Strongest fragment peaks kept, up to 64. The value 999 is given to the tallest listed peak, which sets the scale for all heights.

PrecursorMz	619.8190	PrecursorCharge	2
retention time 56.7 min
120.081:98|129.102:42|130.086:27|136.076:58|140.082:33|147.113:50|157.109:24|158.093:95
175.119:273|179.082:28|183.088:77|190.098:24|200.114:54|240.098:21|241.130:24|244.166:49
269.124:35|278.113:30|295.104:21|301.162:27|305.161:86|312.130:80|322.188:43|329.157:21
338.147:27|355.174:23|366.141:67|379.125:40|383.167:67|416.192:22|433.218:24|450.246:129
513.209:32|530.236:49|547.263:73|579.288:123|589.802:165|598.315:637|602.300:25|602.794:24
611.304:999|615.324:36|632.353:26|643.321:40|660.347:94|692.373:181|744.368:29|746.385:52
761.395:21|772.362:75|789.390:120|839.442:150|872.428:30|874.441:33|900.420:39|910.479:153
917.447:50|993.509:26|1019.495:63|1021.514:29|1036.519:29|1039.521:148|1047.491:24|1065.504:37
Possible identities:
  [+43.0058]-REAFLEQFR - 99%
Modifications: carbamylation on the N-terminus | Theoretical neutral mass: 1237.6204 Da | Precursor mass error: +2.5 ppm | Bonds covered: 8 of 8 | Protein match: Tubulin gamma-1 chain (TUBG1, P23258) | Protein positions: 401-409 | Protein's organism: Homo sapiens | Measured neutral mass: 1237.623 Da | Stretches of unproven order: none
Identified fragments: F immonium at 120.081; y(1)-H2O at 157.109; y(1)-NH3 at 158.093; y(1) at 175.119; b(1) at 200.114; a(2) at 301.162; y(2)-NH3 at 305.161; b(2)-NH3 at 312.130; y(2) at 322.188; b(2) at 329.157; b(3)-NH3 at 383.167; y(3)-NH3 at 433.218; y(3) at 450.246; b(4)-NH3 at 530.236; b(4) at 547.263; y(4) at 579.288; prec-NH3^2 at 611.304; a(5) at 632.353; b(5)-NH3 at 643.321; b(5) at 660.347; y(5) at 692.373; a(6) at 761.395; b(6)-NH3 at 772.362; b(6) at 789.390; y(6) at 839.442; b(7)-NH3 at 900.420; y(7) at 910.479; b(7) at 917.447; y(8)-H2O at 1021.514; y(8) at 1039.521; b(8)-NH3 at 1047.491

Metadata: The sample analysed here came from Homo sapiens. Sample details: clinical group: histologically normal; time: adult; material: CD4+ T cells; extract: basic reversed-phase peptide fractionation; method: basic reversed-phase fractionation, LTQ Orbitrap Elite; fraction: 08. Cleavage enzyme: trypsin. The technique used to fragment the peptides was HCD.